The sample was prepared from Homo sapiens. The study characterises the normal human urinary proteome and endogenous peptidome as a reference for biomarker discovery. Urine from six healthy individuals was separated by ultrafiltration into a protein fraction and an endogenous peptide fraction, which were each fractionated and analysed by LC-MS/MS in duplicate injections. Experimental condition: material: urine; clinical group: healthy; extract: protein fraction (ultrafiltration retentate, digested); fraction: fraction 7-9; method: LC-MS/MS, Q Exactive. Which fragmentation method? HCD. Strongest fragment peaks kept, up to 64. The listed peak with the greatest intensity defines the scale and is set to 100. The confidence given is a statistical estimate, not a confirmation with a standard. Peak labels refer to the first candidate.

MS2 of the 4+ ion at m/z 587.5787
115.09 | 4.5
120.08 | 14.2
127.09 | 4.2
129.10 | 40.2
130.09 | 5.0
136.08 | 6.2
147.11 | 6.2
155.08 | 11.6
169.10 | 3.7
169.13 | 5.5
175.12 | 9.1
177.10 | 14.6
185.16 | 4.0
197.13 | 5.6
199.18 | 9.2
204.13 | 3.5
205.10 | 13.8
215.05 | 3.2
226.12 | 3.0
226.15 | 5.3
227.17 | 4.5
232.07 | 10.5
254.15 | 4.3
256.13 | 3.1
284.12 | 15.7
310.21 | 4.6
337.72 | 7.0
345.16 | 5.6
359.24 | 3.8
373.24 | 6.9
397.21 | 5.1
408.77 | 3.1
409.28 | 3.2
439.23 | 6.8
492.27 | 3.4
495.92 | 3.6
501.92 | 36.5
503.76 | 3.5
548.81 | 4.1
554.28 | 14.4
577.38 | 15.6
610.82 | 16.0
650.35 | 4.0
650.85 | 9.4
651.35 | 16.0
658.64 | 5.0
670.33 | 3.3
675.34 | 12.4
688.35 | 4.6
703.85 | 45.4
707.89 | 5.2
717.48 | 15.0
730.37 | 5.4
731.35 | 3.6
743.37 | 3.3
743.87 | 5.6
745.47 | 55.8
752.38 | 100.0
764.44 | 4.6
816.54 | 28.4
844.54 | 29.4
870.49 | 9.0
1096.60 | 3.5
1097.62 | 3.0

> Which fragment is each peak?
y1 = 175.12, y7(2+) = 439.23, y8(2+) = 503.76, y9(2+) = 554.28, y10(2+) = 610.82, y11(2+) = 675.34, y12(2+) = 703.85, y13(2+) = 752.38, y13(3+) = 501.92, b5 = 577.38, b6(2+) = 337.72, b7 = 745.47, b7(2+) = 373.24, b8 = 844.54, b17(2+) = 870.49, y5-17 = 688.35, y13-18(2+) = 743.37, y13-17(2+) = 743.87, a7 = 717.48, a8 = 816.54, int(PG-28) = 127.09, int(PG) = 155.08, int(PA) = 169.10, int(VP-28) = 169.13, int(VP) = 197.13, int(VPG) = 254.15, int(PGE) = 284.12, int(PGEL) = 397.21, immonium Y = 136.08

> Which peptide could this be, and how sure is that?
LPRPLPAVPGELTEATPNRYR (almost certain, 99%)

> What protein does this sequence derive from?
Alpha-N-acetylglucosaminidase (NAGLU, P54802), residues 110 to 130.